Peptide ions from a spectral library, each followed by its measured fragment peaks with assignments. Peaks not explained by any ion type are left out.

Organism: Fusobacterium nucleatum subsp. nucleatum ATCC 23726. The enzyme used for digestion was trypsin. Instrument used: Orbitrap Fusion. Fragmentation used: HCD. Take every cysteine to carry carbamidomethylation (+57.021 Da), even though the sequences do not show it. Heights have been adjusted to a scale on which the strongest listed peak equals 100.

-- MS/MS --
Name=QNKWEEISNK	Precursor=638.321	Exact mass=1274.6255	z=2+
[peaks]
(129.102,100%) <y1-H2O>, (147.113,49%) <y1>, (348.189,39%) <y3>, (130.086,25%) <y1-NH3>, (905.438,24%) <y7>, (261.156,23%) <y2>, (315.167,23%) <ISN internal>, (719.359,18%) <y6>
(225.099,16%) <b2-H2O>, (461.273,15%) <y4>, (629.317,14%) <precursor-H2O^2+>, (590.316,14%) <y5>, (540.258,12%) <b4-NH3>, (445.173,12%) <WEE internal>, (244.130,12%) <y2-NH3>, (797.359,10%) <b6-H2O>
(798.348,10%) <b6-NH3>, (353.194,9%) <b3-H2O>, (1033.532,8%) <y8>, (669.302,8%) <b5-NH3>, (331.162,7%) <y3-NH3>, (226.083,7%) <b2-NH3>, (910.444,7%) <b7-H2O>, (159.092,6%) <Imm-W>
(316.130,6%) <WE internal>, (243.146,6%) <y2-H2O>, (243.109,6%) <b2>, (354.177,6%) <b3-NH3>, (668.319,5%) <b5-H2O>, (259.093,4%) <EE internal>
Conf.: very strong

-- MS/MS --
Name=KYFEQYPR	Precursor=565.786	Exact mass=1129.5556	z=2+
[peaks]
(839.406,100%) <y6>, (1002.469,72%) <y7>, (175.119,46%) <y1>, (563.295,30%) <y4>, (255.146,28%) <y2-NH3>, (692.338,28%) <y5>, (136.076,21%) <Imm-Y>, (272.172,20%) <y2>
(120.081,16%) <Imm-F>, (158.093,12%) <y1-NH3>, (405.178,12%) <FEQ internal>, (274.156,8%) <b2-H2O>, (435.236,8%) <y3>
Conf.: very strong

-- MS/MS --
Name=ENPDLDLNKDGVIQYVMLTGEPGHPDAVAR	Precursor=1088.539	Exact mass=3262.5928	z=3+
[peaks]
(919.476,100%) <y9>, (628.343,56%) <y6>, (1206.588,53%) <y12>, (1105.540,49%) <y11>, (416.262,32%) <y4>, (1450.714,28%) <y14>, (1319.671,25%) <y13>, (441.199,24%) <PDLD internal>
(460.242,19%) <y9^2+>, (213.087,16%) <PD internal>, (244.093,13%) <b2>, (175.119,10%) <y1>, (242.150,9%) <IQ internal>, (226.082,9%) <b2-H2O>, (1048.519,8%) <y10>, (1549.780,8%) <y15>
(438.163,8%) <b4-H2O>, (822.422,8%) <y8>, (776.389,8%) <b14^2+>, (765.403,7%) <y7>, (1310.628,7%) <b12>, (857.921,6%) <b15^2+>, (391.198,6%) <QYV internal>, (668.326,6%) <PDLDLN internal>
(215.139,6%) <LT internal>, (326.171,6%) <PDL internal>, (603.798,5%) <y12^2+>, (383.201,5%) <y7^2+>, (292.141,5%) <PGH internal>, (554.283,5%) <PDLDL internal>, (797.370,5%) <b7>, (684.285,5%) <b6>
(666.274,5%) <b6-H2O>, (1423.710,5%) <b13>, (1292.615,5%) <b12-H2O>, (514.263,5%) <y5-NH3>, (246.156,5%) <y2>, (1712.840,4%) <y16>, (235.144,4%) <YV-CO internal>, (405.214,4%) <IQY internal>
(263.139,4%) <YV internal>, (551.251,4%) <b5-H2O>, (187.144,4%) <LT-CO internal>, (1188.578,4%) <y12-H2O>, (272.124,4%) <DGV internal>, (1154.542,4%) <b10>
Conf.: very strong